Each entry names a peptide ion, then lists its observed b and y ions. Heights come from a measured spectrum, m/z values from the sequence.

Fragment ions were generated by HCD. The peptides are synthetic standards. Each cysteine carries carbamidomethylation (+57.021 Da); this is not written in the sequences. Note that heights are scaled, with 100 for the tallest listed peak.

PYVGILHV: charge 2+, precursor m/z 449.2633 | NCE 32
118.0863 (1.0) y1
255.1452 (100.0) y2
261.1234 (57.0) b2
360.1918 (9.0) b3
368.2292 (27.0) y3
390.7238 (4.0) b7^2
417.2133 (11.0) b4
481.3133 (4.0) y4
530.2973 (13.0) b5
538.3348 (35.0) y5
637.4032 (39.0) y6
643.3813 (6.0) b6
800.4665 (26.0) y7

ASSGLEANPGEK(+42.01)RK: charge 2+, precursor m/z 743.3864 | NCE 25
303.1299 (3.0) b4
303.2139 (2.0) y2
416.2140 (11.0) b5
473.3195 (14.0) y3
535.7831 (14.0) y9^2
545.2566 (19.0) b6
592.3251 (7.0) y10^2
616.2937 (13.0) b7
620.8359 (14.0) y11^2
659.3835 (3.0) y5
664.3519 (68.0) y12^2
670.3337 (6.0) b13^2
707.8679 (15.0) y13^2
730.3366 (21.0) b8
756.4363 (100.0) y6
870.4792 (39.0) y7
941.5163 (49.0) y8
1013.4534 (3.0) b11
1070.5588 (36.0) y9

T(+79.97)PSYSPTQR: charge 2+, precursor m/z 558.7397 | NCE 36
175.1190 (27.0) y1
251.1426 (7.0) y4^2
279.0740 (5.0) b2
303.1775 (5.0) y2
404.2252 (9.0) y3
468.2327 (6.0) y8^2
501.2780 (80.0) y4
588.3100 (100.0) y5
751.3734 (91.0) y6
838.4053 (47.0) y7
935.4581 (27.0) y8

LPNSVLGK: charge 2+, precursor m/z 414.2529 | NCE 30
147.1128 (6.0) y1
204.1343 (11.0) y2
211.1441 (3.0) b2
317.2183 (11.0) y3
357.7109 (100.0) y7^2
416.2867 (3.0) y4
503.3188 (13.0) y5
511.2875 (5.0) b5
617.3617 (30.0) y6
714.4145 (37.0) y7

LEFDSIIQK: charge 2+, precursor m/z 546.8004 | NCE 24
147.1128 (4.0) y1
243.1339 (53.0) b2
275.1714 (4.0) y2
388.2554 (4.0) y3
390.2024 (3.0) b3
425.7371 (5.0) y7^2
490.2584 (2.0) y8^2
501.3395 (2.0) y4
505.2293 (2.0) b4
588.3715 (8.0) y5
703.3985 (15.0) y6
705.3454 (2.0) b6
818.4294 (1.0) b7
850.4669 (100.0) y7
946.4880 (2.0) b8
979.5095 (19.0) y8

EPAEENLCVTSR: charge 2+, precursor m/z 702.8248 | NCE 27
175.1190 (8.0) y1
227.1026 (4.0) b2
262.1510 (26.0) y2
298.1397 (4.0) b3
363.1987 (74.0) y3
462.2671 (38.0) y4
489.7373 (1.0) y8^2
554.2586 (5.0) y9^2
556.2249 (3.0) b5
589.7772 (5.0) y10^2
622.2977 (100.0) y5
638.3035 (25.0) y11^2
735.3818 (47.0) y6
783.3519 (2.0) b7
849.4247 (73.0) y7
978.4673 (58.0) y8
1107.5099 (15.0) y9
1178.5470 (17.0) y10

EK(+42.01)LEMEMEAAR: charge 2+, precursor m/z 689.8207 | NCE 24
175.1190 (6.0) y1
246.1561 (9.0) y2
300.1554 (43.0) b2
317.1932 (14.0) y3
413.2395 (17.0) b3
446.2358 (17.0) y4
540.2466 (8.0) y9^2
542.2820 (7.0) b4
577.2762 (35.0) y5
625.2994 (9.0) y10^2
673.3225 (3.0) b5
706.3188 (47.0) y6
802.3651 (3.0) b6
837.3593 (73.0) y7
966.4019 (90.0) y8
1062.4482 (2.0) b8
1079.4860 (100.0) y9

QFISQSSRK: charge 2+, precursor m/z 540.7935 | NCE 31
147.1128 (11.0) y1
276.1343 (28.0) b2
346.6879 (17.0) y6^2
389.2183 (10.0) b3
390.2459 (8.0) y3
403.2299 (12.0) y7^2
467.7407 (28.0) b8^2
476.7642 (8.0) y8^2
477.2780 (26.0) y4
605.3365 (20.0) y5
692.3686 (100.0) y6
805.4526 (61.0) y7
934.4741 (3.0) b8
952.5211 (9.0) y8

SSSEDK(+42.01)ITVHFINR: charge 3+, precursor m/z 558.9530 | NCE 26
175.0713 (20.0) b2
175.1190 (1.0) y1
289.1619 (1.0) y2
343.6903 (5.0) y5^2
402.2459 (1.0) y3
443.7483 (12.0) y7^2
500.2903 (14.0) y8^2
549.3143 (8.0) y4
585.3431 (17.0) y9^2
642.8566 (55.0) y10^2
686.3733 (11.0) y5
707.3779 (42.0) y11^2
750.8939 (100.0) y12^2
785.4417 (6.0) y6
794.4099 (9.0) y13^2
886.4894 (11.0) y7
999.5734 (2.0) y8

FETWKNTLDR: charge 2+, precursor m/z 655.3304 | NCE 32
175.1190 (47.0) y1
277.1183 (70.0) b2
290.1459 (7.0) y2
373.7114 (12.0) y6^2
378.1660 (31.0) b3
403.2299 (8.0) y3
466.7511 (19.0) y7^2
504.2776 (22.0) y4
517.2749 (61.0) y8^2
581.7962 (23.0) y9^2
618.3206 (100.0) y5
692.3402 (1.0) b5
746.4155 (98.0) y6
806.3832 (2.0) b6
907.4308 (1.0) b7
932.4948 (48.0) y7
1033.5425 (55.0) y8
1135.5419 (3.0) b9
1162.5851 (5.0) y9

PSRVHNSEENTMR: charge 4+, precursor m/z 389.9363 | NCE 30
175.1190 (71.0) y1
204.1072 (3.0) y3^2
231.1260 (4.0) b6^3
260.1367 (10.0) b7^3
289.1639 (35.0) b5^2
303.1509 (4.0) b8^3
306.1594 (83.0) y2
341.1932 (13.0) b3
346.1854 (100.0) b6^2
389.7014 (91.0) b7^2
407.2071 (49.0) y3
454.2227 (67.0) b8^2
458.2177 (13.0) y11^3
487.2284 (3.0) y12^3
518.7440 (35.0) b9^2
521.2501 (22.0) y4
575.7654 (12.0) b10^2
577.3205 (46.0) b5
691.3634 (18.0) b6

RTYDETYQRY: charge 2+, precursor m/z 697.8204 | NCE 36
182.0812 (9.0) y1
338.1823 (9.0) y2
466.2408 (9.0) y3
536.2463 (100.0) b4
607.2834 (19.0) b9^2
665.2889 (36.0) b5
730.3519 (24.0) y5
766.3366 (37.0) b6
859.3945 (80.0) y6
929.4000 (38.0) b7
974.4214 (33.0) y7
1057.4585 (42.0) b8
1137.4847 (27.0) y8
1238.5323 (43.0) y9

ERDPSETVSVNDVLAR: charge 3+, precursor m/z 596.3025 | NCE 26
175.1190 (6.0) y1
246.1561 (9.0) y2
357.6563 (1.0) b6^2
359.2401 (16.0) y3
393.7271 (6.0) y7^2
401.1779 (2.0) b3
408.1801 (21.0) b7^2
437.2431 (2.0) y8^2
457.7143 (7.0) b8^2
458.3085 (17.0) y4
486.7773 (2.0) y9^2
501.2303 (12.0) b9^2
550.7646 (1.0) b10^2
573.3355 (22.0) y5
585.2627 (5.0) b5
665.2995 (2.0) b12^2
687.3784 (91.0) y6
714.3053 (23.0) b6
786.4468 (28.0) y7
815.3530 (43.0) b7
873.4789 (100.0) y8
914.4214 (25.0) b8
972.5472 (8.0) y9
1001.4534 (12.0) b9
1100.5219 (5.0) b10

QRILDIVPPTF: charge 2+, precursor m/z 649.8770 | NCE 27
166.0863 (3.0) y1
267.1339 (1.0) y2
364.1867 (5.0) y3
419.7609 (2.0) b7^2
461.2395 (88.0) y4
468.2873 (2.0) b8^2
626.3621 (4.0) b5
739.4461 (10.0) b6
838.5145 (100.0) b7
1133.6677 (1.0) b10